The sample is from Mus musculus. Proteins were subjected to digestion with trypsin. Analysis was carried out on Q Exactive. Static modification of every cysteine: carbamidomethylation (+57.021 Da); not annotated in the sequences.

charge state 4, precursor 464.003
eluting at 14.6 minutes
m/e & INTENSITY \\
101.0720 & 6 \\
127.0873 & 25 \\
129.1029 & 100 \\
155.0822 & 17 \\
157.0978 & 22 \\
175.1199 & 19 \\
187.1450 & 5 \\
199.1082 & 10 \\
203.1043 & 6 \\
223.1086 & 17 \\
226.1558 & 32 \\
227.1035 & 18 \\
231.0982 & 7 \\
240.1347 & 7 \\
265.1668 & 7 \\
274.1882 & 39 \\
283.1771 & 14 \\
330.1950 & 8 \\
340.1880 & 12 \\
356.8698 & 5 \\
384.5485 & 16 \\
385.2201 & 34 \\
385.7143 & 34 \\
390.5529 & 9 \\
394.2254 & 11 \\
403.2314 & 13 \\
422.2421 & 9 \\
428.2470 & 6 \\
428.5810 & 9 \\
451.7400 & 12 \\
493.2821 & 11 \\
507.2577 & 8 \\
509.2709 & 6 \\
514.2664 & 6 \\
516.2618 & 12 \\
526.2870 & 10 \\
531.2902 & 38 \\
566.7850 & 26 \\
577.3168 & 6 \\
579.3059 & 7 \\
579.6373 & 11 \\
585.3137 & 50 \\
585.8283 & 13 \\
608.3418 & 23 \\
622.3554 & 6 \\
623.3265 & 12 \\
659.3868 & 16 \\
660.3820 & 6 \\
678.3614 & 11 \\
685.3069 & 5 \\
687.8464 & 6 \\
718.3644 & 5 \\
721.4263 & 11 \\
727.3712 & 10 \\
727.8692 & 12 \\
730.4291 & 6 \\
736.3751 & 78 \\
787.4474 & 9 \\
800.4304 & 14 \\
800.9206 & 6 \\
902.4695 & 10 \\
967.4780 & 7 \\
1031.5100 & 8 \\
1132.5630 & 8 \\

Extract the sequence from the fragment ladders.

The precursor has m/z 464.003 and charge 4+, which gives a neutral mass of 1851.983 Da.

y ions read from the C-terminal end; the starting point is water plus a proton (19.018):
y1 175.1199: +156.1021 = R
y2 274.1882: +99.0683 = V
y3 403.2314: +129.0432 = E
y4 531.2902: +128.0588 = Q
y5 659.3868: +128.0966 = K
y6 787.4474: +128.0606 = Q
y7 902.4695: +115.0221 = D
y8 1031.5100: +129.0405 = E
y9 1132.5630: +101.0530 = T
MH+ - last y ion: 720.43 = residues left unassigned

We read the b series from the N-terminus, starting from a proton (1.007):
b(n) 157.0978: +156.0905 = possibly R, or G + V
b(n) 608.3418: +451.2440 = residues left unassigned
b(n) 721.4263: +113.0845 = L/I

Result: [156.0905][451.2440]LTEDQKQEVR, incomplete where a mass is shown. Leu and Ile weigh the same, so both are written L.

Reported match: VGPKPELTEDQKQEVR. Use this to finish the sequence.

The gap of 156.0905 is VG, calculated 156.090.
The gap of 451.2440 is PKPE, calculated 451.243.
The whole peptide comes to 1851.969 Da, against 1851.983 measured.

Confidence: firm
Interpreted peaks:
  101.0720 Q immonium
  127.0873 internal GP-CO
  129.1029 a2
  155.0822 internal GP
  157.0978 b2
  175.1199 y1
  199.1082 internal PE-CO
  203.1043 internal TE-CO
  226.1558 a3
  227.1035 internal PE
  231.0982 internal TE
  274.1882 y2
  283.1771 internal GPK
  330.1950 y5++
  340.1880 internal PEL
  385.2201 y3-H2O
  385.7143 y6-NH3++
  394.2254 y6++
  403.2314 y3
  451.7400 y7++
  507.2577 y8-H2O++
  514.2664 y4-NH3
  516.2618 y8++
  531.2902 y4
  566.7850 y9++
  585.3137 y15+++
  608.3418 b6
  623.3265 y10++
  659.3868 y5
  685.3069 internal PELTED
  687.8464 y11++
  721.4263 b7
  727.3712 y12-H2O++
  727.8692 y12-NH3++
  736.3751 y12++
  787.4474 y6
  800.4304 y13++
  902.4695 y7
  1031.5100 y8
  1132.5630 y9